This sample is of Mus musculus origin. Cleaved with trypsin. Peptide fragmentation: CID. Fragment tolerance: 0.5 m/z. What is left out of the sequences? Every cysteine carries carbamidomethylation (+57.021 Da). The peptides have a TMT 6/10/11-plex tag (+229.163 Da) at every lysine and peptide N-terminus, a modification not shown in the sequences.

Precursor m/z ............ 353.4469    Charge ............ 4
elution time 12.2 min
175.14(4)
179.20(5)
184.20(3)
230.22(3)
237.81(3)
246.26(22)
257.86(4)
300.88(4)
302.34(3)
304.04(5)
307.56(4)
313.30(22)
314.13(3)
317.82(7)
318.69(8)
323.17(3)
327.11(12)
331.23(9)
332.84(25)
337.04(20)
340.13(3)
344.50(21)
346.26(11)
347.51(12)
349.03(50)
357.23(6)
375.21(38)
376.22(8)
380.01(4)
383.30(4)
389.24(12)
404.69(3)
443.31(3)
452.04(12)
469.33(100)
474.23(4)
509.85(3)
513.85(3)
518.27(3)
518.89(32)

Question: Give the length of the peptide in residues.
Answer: The peptide has 10 residues.

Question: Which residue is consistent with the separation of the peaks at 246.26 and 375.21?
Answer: The gap equals 128.95 and corresponds to glutamate (E), which has a residue mass of 129.04.

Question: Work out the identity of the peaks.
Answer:
mz,ion
175.14,y1 +R
246.26,y2 +A
375.21,y3 +E
474.23,y4 +V
302.34,y5^2+ +E
469.33,b6^2+
313.30,b6^3+
518.89,b7^2+ +V
357.23,y3-H2O
376.22,y3 M+1

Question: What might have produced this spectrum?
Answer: HGRVEEVEAR (99%)

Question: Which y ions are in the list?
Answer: y1, y2, y3, y4 and y5.

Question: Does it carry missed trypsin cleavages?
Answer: Missed sites: 1, after R3.

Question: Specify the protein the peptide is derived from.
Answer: 5'-AMP-activated protein kinase catalytic subunit alpha-2 (Prkaa2, Q8BRK8), residues 108 to 117.

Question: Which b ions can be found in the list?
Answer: b6 and b7.